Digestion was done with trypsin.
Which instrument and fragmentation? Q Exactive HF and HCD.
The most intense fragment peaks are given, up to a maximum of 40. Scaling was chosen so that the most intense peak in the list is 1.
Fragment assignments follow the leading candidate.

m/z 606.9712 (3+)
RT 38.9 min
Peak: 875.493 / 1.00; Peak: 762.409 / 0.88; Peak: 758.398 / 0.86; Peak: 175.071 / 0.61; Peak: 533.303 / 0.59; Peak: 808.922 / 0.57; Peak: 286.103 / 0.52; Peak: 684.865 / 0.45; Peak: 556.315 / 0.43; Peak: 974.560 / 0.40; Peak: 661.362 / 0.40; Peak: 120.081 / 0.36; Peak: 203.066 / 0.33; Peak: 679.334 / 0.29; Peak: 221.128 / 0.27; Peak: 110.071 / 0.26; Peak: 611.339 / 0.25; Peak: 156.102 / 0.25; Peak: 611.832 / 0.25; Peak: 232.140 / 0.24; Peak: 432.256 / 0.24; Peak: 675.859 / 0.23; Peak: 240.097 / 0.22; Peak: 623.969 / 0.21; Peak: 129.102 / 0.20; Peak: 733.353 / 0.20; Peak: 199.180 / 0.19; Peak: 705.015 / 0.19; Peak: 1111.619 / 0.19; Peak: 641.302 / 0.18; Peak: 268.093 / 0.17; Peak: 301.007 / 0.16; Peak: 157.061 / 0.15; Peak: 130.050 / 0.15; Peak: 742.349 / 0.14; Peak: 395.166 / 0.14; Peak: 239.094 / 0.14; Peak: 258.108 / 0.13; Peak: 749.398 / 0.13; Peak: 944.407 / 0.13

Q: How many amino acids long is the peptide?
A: 15 residues in total.

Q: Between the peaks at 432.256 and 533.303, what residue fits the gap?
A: Taking the difference yields 101.047, in agreement with threonine (T), residue mass 101.048.

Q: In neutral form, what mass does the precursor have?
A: That works out to 1817.892 Da: (m/z − 1.00728) × 3.

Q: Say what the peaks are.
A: y2 +GR 232.140, y3 +K(lac) 432.256, y4 +T 533.303, y5 +Q 661.362, y6 +T 762.409, y7 +L 875.493, y8 +V 974.560, y9 +H 1111.619, y9²⁺ 556.315, y11²⁺ +EQ 684.865, y12²⁺ +F 758.398, y13²⁺ +T 808.922, b2 +DS 203.066, b8 944.407, y10-H2O²⁺ 611.339, y10-NH3²⁺ 611.832, y11-H2O²⁺ 675.859, y12-H2O²⁺ 749.398, b3-H2O 286.103, a2 175.071, internal-EQ-H2O 240.097, internal-EQ 258.108, internal-EQH 395.166, imm(H) 110.071, imm(F) 120.081

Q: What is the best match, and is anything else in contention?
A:
#1 DSTFEQHVLTQTK(lac)GR [strong]

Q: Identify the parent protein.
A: Fatty acid synthase (LOC127751615, A0A9C6X906, Frankliniella occidentalis), residues 1628 to 1642; the same sequence is also encoded elsewhere (other genes: 1).

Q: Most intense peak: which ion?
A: m/z 875.493 is identified as y7, representing the last 7 residues (LTQTKGR), charge 1+.

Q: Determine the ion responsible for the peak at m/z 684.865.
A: m/z: 684.865 | Ion: y11²⁺ | Description: the last 11 residues (EQHVLTQTKGR), charge 2+